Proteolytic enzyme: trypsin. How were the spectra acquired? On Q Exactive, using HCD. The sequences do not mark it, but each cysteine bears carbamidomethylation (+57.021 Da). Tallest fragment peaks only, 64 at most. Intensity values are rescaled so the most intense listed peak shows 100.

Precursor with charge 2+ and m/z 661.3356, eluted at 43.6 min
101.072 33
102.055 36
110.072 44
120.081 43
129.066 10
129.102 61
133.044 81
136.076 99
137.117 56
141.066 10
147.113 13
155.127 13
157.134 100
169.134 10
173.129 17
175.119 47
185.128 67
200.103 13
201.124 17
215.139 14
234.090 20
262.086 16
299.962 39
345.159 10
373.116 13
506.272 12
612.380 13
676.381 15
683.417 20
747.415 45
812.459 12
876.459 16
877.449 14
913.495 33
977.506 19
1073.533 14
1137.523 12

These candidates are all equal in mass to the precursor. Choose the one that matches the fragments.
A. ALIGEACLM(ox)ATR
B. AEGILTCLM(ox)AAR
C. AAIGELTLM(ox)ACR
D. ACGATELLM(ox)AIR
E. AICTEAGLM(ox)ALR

E, sequence AICTEAGLM(ox)ALR. b and y ion matches: 3 for A, 1 for B, 1 for C, 2 for D and 9 for E.

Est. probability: 99%
Fragment matches: y1 +R 175.119 | y4 +M(ox)AL 506.272 | y6 +GL 676.381 | y7 +A 747.415 | y8 +E 876.459 | y9 +T 977.506 | y10 +C 1137.523 | b2 +AI 185.128 | b3 +C 345.159 | y6-CH4SO 612.380 | y7-CH4SO 683.417 | y8-CH4SO 812.459 | y10-CH4SO 1073.533 | a2 157.134 | E immonium 102.055 | C(cam) immonium 133.044